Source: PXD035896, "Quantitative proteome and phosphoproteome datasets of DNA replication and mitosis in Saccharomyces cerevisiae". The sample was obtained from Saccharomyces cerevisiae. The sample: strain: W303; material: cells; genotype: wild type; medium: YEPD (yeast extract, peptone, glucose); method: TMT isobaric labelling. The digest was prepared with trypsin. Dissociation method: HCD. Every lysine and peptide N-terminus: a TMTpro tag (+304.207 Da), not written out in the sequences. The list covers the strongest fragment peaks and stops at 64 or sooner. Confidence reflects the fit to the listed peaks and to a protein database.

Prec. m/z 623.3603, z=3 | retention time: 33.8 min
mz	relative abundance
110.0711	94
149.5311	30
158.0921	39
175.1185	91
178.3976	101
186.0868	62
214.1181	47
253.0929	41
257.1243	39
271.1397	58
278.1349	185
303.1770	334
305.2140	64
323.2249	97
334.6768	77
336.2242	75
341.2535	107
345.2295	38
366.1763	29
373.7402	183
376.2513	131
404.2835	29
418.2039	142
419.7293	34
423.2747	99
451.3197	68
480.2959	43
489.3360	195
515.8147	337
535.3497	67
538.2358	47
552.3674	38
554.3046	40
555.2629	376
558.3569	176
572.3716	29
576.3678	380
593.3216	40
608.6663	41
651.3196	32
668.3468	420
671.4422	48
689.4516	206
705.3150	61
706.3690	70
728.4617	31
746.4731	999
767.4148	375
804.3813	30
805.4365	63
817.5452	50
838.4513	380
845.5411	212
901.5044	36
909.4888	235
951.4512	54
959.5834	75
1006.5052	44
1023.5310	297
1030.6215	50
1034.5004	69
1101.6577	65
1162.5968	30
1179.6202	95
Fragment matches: 110.0711 = immonium H, 158.0921 = y1-NH3, 175.1185 = y1, 186.0868 = int NA, 214.1181 = int VN, 253.0929 = int HD, 257.1243 = int NAA, 271.1397 = int GVN, 278.1349 = y5^2, 303.1770 = y3, 305.2140 = whole tag, 334.6768 = y6^2, 366.1763 = int IHD, 376.2513 = b1, 418.2039 = y4, 419.7293 = y8^2, 489.3360 = b2, 538.2358 = y5-NH3, 555.2629 = y5, 558.3569 = b3-H2O, 576.3678 = b3, 651.3196 = y6-NH3, 668.3468 = y6, 671.4422 = b4-H2O, 689.4516 = b4, 728.4617 = b5-H2O, 746.4731 = b5, 767.4148 = y7, 817.5452 = a6, 838.4513 = y8, 845.5411 = b6, 909.4888 = y9, 959.5834 = b7, 1006.5052 = y10-NH3, 1023.5310 = y10, 1030.6215 = b8, 1101.6577 = b9, 1162.5968 = y12-NH3, 1179.6202 = y12
Interpretation: AISLGVNAAVIHDAGR
Reliability: 0.99
Mods: only the fixed ones | Elemental formula: C75[13C]7H139N23[15N]2O24 | Calculated mass: 1867.0600 Da | Matched intensity: 77% | Backbone bonds with an ion: 14 of 15 | Neutral mass: 1867.059 Da | Order not fixed by the main ion series: A14-G15